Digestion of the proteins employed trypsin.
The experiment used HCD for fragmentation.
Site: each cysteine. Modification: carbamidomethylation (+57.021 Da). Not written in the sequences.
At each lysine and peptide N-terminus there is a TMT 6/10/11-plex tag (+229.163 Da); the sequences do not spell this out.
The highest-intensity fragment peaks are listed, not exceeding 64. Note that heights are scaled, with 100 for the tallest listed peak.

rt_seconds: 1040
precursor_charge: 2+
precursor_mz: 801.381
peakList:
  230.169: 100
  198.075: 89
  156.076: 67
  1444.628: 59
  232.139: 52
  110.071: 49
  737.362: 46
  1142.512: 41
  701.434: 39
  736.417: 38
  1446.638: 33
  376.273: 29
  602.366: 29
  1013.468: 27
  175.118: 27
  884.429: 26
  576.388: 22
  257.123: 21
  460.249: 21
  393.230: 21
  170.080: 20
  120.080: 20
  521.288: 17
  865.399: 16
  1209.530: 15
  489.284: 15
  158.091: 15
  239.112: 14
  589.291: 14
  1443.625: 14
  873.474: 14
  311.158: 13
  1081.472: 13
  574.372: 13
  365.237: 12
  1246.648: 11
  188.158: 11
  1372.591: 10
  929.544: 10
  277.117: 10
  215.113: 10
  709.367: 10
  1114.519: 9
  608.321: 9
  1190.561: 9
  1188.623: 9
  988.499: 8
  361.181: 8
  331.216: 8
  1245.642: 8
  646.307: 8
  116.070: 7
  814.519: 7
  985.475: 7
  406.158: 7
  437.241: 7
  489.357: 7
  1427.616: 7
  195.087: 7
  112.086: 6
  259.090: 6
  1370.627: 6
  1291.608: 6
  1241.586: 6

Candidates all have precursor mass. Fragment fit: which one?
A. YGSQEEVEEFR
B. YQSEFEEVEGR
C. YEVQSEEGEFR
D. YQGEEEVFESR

Candidate B: YQSEFEEVEGR.

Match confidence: 0.99
Fragment assignments: 112.086 (R-NH3 immonium); 120.080 (F immonium); 158.091 (y1-NH3); 175.118 (y1); 215.113 (y2-NH3); 230.169 (tag ion); 232.139 (y2); 361.181 (y3); 365.237 (a1); 393.230 (b1); 406.158 (int EFE); 460.249 (y4); 521.288 (b2); 589.291 (y5); 608.321 (b3); 709.367 (a4); 737.362 (b4); 865.399 (y7); 884.429 (b5); 985.475 (a6); 1013.468 (b6); 1081.472 (y9); 1114.519 (a7); 1142.512 (b7); 1209.530 (y10); 1241.586 (b8); 1370.627 (b9)